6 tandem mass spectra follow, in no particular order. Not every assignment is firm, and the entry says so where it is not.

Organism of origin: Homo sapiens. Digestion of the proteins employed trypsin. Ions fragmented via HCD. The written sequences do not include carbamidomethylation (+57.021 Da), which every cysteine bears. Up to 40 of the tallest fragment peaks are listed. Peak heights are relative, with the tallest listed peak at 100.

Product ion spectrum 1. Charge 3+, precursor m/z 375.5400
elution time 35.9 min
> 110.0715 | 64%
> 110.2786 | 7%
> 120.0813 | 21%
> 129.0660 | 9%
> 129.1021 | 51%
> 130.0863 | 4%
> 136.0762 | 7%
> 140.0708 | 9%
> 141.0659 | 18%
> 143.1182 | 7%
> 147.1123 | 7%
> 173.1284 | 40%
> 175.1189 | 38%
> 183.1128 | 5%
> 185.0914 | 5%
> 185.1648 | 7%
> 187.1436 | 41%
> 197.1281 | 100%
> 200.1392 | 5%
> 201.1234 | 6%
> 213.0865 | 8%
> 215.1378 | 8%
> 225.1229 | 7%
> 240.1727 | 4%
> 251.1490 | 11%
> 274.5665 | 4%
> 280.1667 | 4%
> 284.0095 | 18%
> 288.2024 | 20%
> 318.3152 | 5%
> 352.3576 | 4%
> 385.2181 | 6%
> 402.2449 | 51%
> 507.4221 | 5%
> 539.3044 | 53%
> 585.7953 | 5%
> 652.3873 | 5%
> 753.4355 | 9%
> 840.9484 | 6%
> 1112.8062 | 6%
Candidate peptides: {"ELQ(+0.98)TLHNLR": "99%"}
Formula: C48H81N15O16
Bonds covered: 6 of 8
Residues whose order the peaks leave open: E1-Q3
What each peak is:
y1 +R: 175.1189
y2 +L: 288.2024
y3 +N: 402.2449
y4 +H: 539.3044
y5 +L: 652.3873
y6 +T: 753.4355
y3-NH3: 385.2181
b2-H2O: 225.1229
a2: 215.1378
imm(H): 110.0715

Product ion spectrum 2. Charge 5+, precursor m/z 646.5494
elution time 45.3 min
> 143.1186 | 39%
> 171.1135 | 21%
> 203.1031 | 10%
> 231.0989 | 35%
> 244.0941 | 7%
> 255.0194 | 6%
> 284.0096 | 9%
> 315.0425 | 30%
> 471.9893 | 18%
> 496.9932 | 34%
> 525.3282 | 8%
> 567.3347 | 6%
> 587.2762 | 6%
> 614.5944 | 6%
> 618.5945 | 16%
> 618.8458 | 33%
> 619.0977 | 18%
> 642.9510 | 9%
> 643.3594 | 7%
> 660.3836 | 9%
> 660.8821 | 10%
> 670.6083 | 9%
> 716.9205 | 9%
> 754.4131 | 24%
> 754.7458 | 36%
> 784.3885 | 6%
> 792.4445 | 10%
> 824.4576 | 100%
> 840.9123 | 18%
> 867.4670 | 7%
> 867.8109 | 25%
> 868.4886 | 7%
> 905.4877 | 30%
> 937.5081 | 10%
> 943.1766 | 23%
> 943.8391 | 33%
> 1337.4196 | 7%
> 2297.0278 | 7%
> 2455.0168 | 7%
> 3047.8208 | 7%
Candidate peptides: {"AVTELNEPLSNEDRNLLSVAYKNVVGARR at M+1": "60%", "AVTELN(+0.98)EPLSNEDRNLLSVAYKNVVGARR": "10%", "AVTELNEPLSN(+0.98)EDRNLLSVAYKNVVGARR": "10%", "AVTELNEPLSNEDRN(+0.98)LLSVAYKNVVGARR": "10%"}
What each peak is, taking the likeliest candidate:
y10 2+: 567.3347
y12 2+ +SV: 660.3836
y13 2+ +L: 716.9205
y20 3+: 754.4131
y22 3+ +PL: 824.4576
y23 3+ +E: 867.4670
y24 3+ +N: 905.4877
y25 3+ +L: 943.1766
b2 +AV: 171.1135
a2: 143.1186
p-NH3 5+: 642.9510
y12 2+ isotope: 660.8821
y20 3+ isotope: 754.7458

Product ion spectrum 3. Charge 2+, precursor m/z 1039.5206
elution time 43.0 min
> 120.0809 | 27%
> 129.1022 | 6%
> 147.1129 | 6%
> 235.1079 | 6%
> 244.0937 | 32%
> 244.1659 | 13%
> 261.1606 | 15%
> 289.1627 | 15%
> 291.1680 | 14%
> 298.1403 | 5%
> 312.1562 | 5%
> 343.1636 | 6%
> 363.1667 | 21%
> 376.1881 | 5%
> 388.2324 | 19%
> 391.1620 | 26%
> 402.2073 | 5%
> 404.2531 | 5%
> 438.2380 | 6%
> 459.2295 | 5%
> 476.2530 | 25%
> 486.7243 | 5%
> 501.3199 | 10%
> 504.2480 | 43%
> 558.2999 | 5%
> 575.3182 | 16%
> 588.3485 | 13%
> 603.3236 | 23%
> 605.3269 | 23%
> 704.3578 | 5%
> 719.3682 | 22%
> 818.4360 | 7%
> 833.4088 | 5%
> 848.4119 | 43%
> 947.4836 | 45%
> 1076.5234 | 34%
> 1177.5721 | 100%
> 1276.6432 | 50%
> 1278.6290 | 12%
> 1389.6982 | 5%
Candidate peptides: {"(+42.01)-QKGADFLVTEVENGGSLGSK": "90%"}
Formula: C89H144N24O33
Bonds covered: 10 of 19
Residues whose order the peaks leave open: Q1-L7, G14-S16, G18-S19
What each peak is:
y1 +K: 147.1129
y3 +GS: 291.1680
y4 +L: 404.2531
y7 +GGS: 605.3269
y8 +N: 719.3682
y9 +E: 848.4119
y10 +V: 947.4836
y11 +E: 1076.5234
y12 +T: 1177.5721
y13 +V: 1276.6432
y1-H2O: 129.1022
internal EN: 244.0937
internal FL: 261.1606
internal VEN: 343.1636
internal DFL: 376.1881
internal GADF: 391.1620
imm(F): 120.0809

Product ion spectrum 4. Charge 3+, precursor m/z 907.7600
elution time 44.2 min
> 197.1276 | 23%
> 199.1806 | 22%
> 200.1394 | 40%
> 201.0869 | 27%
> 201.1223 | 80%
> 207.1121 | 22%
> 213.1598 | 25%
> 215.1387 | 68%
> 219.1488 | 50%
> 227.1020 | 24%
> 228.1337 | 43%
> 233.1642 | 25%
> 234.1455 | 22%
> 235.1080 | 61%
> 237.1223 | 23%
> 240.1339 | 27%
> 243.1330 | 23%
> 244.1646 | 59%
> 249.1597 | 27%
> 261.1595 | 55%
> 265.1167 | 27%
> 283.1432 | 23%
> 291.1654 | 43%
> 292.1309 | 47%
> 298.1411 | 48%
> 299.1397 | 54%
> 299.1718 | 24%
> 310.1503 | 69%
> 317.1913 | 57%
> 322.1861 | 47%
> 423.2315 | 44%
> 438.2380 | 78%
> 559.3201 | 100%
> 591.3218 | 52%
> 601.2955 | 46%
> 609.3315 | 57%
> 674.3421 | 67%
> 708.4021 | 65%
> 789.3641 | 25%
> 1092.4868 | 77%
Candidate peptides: {"YYQGSQGVIFVLDSASSEDDLEAAR at M+1": "60%"}
What each peak is:
y3 +AAR: 317.1913
y5 +LE: 559.3201
y6 +D: 674.3421
y7 +D: 789.3641
y10 +SSE: 1092.4868
a2: 299.1397

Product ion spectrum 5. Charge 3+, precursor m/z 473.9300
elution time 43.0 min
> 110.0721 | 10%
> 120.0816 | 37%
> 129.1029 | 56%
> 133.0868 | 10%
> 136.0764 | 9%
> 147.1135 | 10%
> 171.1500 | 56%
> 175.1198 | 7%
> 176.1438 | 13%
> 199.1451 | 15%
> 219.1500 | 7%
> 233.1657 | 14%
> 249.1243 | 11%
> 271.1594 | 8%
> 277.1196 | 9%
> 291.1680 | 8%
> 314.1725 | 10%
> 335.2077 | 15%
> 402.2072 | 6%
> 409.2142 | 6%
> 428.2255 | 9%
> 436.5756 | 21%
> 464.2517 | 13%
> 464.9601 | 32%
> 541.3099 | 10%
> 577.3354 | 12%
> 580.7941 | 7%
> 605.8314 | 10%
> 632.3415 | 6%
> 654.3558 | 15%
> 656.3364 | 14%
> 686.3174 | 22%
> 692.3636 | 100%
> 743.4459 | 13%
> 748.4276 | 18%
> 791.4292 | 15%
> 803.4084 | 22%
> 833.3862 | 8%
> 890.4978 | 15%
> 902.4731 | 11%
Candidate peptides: {"LKQ(+0.98)FVFDLHSGK": "80%", "LKQFVFDLHSGK at M+1": "15%"}
What each peak is, taking the likeliest candidate:
y1 +K: 147.1135
y3 +SG: 291.1680
y4 +H: 428.2255
y5 +L: 541.3099
y5 2+: 271.1594
y6 +D: 656.3364
y7 +F: 803.4084
y7 2+: 402.2072
y8 +V: 902.4731
y1-H2O: 129.1029
y10-H2O 2+: 580.7941
imm(H): 110.0721
imm(F): 120.0816

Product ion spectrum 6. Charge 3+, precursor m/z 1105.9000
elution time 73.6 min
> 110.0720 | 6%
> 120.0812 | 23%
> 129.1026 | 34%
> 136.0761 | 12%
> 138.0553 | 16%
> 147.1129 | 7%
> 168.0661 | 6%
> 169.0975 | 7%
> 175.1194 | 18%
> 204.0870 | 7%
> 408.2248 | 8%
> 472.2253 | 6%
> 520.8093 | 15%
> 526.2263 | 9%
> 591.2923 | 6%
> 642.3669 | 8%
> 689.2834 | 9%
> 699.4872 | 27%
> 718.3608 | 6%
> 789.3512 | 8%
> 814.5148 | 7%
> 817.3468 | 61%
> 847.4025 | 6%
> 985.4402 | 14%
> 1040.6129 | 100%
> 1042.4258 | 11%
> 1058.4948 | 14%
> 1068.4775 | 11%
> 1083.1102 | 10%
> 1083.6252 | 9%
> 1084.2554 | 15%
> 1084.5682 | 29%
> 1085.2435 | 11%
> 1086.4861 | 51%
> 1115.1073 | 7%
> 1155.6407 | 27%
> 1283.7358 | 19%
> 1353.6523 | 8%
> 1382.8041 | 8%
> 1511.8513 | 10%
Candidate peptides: {"QREEYQPATPGLGMFVEVKDPEDKVILAR": "90%"}
Formula: C147H235N39O46S
Bonds covered: 8 of 28
Residues whose order the peaks leave open: Q1-V16, P21-E22, K24-A28
What each peak is:
y1 +R: 175.1194
y6: 699.4872
y7 +D: 814.5148
y9 +PE: 1040.6129
y9 2+: 520.8093
y10 +D: 1155.6407
y11 +K: 1283.7358
y11 2+: 642.3669
y12 +V: 1382.8041
y13 +E: 1511.8513
b4-NH3: 526.2263
b6-NH3: 817.3468
b8-NH3: 985.4402
b9-NH3: 1086.4861
b12-NH3: 1353.6523
internal PA: 169.0975
imm(F): 120.0812
imm(Y): 136.0761